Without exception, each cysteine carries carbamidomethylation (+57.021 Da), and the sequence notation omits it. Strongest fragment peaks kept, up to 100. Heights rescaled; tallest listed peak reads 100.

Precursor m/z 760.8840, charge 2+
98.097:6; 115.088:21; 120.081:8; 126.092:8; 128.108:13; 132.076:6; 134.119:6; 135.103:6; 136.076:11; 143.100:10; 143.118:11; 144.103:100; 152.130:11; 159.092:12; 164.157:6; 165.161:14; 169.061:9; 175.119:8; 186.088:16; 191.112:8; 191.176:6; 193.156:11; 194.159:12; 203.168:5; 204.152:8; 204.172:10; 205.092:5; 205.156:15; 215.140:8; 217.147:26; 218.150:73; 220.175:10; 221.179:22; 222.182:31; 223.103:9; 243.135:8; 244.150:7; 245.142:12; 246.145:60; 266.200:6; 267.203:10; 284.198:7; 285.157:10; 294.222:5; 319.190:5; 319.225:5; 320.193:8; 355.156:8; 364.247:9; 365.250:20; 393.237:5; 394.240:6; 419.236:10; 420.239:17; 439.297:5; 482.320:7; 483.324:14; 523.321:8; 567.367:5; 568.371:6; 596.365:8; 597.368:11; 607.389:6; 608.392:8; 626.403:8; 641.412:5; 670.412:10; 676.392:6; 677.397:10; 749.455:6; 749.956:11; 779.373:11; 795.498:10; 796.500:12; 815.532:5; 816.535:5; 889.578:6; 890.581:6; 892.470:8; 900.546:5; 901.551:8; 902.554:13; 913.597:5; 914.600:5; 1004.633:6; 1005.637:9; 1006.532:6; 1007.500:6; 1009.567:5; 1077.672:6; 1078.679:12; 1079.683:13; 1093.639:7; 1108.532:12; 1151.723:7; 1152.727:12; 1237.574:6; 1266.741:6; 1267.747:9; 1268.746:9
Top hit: GILETDLTCIETR (confidence 90%)
Chemical formula: C63H109N17O24S
Monoisotopic mass: 1519.7552 Da
Intensity explained: 5%
Cleavages seen: 4 of 12
Peaks accounted for:
175.12,y1
779.37,y6
1108.53,y9
1237.57,y10
284.20,b3
143.12,a2

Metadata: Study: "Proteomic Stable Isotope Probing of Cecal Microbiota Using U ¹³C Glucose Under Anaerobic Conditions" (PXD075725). Conditions of this sample: organism: mouse cecal microbiota; treatment: 100% U-13C glucose labelling; medium: deoxygenated M9 medium with 0.3 g/L sodium thioglycolate; setting: anaerobic incubation. Digestion was done with trypsin. Acquired on Orbitrap Fusion Lumos with HCD.